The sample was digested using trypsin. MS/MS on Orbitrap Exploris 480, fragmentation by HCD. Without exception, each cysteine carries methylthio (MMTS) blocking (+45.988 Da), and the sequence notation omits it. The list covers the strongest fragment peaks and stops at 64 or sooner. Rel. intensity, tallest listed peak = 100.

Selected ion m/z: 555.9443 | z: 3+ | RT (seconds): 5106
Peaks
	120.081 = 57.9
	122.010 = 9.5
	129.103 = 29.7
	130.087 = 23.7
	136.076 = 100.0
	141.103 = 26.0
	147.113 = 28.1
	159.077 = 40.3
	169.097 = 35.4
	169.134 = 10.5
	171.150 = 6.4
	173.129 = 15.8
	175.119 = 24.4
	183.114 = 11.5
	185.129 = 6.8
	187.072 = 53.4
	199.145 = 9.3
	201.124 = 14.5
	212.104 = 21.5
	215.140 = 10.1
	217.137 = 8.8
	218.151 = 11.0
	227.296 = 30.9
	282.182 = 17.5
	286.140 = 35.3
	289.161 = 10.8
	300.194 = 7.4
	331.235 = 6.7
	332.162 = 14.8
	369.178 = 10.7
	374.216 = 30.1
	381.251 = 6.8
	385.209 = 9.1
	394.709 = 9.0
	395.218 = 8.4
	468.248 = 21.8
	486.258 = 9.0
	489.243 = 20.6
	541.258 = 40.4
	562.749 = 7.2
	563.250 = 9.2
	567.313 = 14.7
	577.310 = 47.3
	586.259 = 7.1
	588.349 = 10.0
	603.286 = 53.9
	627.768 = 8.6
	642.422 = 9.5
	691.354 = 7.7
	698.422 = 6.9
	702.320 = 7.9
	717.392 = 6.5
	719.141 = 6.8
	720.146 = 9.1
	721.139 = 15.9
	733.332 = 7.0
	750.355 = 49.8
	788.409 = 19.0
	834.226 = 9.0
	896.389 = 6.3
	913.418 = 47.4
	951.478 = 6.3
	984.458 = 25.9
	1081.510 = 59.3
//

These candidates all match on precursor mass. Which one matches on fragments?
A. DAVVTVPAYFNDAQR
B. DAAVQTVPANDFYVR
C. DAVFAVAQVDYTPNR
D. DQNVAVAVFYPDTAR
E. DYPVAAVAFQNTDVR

DAVVTVPAYFNDAQR, listed as A.

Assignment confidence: firm
Fragment ions: 120.081 [immonium F] | 136.076 [immonium Y] | 141.103 [int PA-CO] | 159.077 [a2+] | 169.097 [int PA] | 171.150 [int VV-CO] | 173.129 [int VT-CO] | 175.119 [y1+] | 183.114 [int VT-H2O] | 187.072 [b2+] | 199.145 [int VV] | 201.124 [int VT] | 282.182 [int VVT-H2O] | 286.140 [b3+] | 300.194 [int VVT] | 332.162 [int PAY] | 374.216 [y3+] | 385.209 [b4+] | 468.248 [b5-H2O+] | 486.258 [b5+] | 489.243 [y4+] | 541.258 [y9++] | 567.313 [b6-H2O+] | 586.259 [y5-NH3+] | 603.286 [y5+] | 733.332 [y6-NH3+] | 750.355 [y6+] | 896.389 [y7-NH3+] | 913.418 [y7+] | 984.458 [y8+] | 1081.510 [y9+]